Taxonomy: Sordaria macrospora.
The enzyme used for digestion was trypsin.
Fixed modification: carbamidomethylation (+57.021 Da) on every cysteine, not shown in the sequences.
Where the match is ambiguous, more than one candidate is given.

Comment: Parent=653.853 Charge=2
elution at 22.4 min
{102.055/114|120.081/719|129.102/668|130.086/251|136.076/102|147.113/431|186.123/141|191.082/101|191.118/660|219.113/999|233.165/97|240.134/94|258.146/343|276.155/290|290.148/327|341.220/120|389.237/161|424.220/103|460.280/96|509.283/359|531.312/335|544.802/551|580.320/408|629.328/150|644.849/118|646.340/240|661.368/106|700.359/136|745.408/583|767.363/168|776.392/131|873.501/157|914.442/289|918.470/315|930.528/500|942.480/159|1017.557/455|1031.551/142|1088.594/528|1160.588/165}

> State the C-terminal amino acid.
Lysine (K).

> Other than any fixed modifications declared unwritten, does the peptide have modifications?
No reportable modification.

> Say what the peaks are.
- 102.055: immonium E
- 120.081: immonium F
- 129.102: y1-H2O
- 130.086: y1-NH3
- 147.113: y1
- 186.123: int GK
- 191.118: a2
- 219.113: b2
- 258.146: y2-H2O
- 276.155: y2
- 290.148: b3
- 389.237: y3
- 424.220: b9²⁺
- 460.280: y4
- 509.283: y10²⁺
- 531.312: y5
- 544.802: y11²⁺
- 580.320: y12²⁺
- 644.849: precursor-H2O²⁺
- 646.340: y6
- 661.368: b7
- 745.408: y7
- 776.392: b8
- 873.501: y8
- 918.470: b10
- 930.528: y9
- 1017.557: y10
- 1031.551: b11
- 1088.594: y11
- 1160.588: b12

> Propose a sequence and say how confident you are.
{"FAASGKVDAALEK": 0.99}

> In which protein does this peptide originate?
40S ribosomal protein S8 (SMACR_06264, A0A8S8ZEW7), residues 150 to 162.

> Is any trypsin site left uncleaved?
Missed cleavages: 1; C-terminal to K6.

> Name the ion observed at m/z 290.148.
Identity of m/z 290.148: b3 - the first 3 residues (FAA), charge 1+.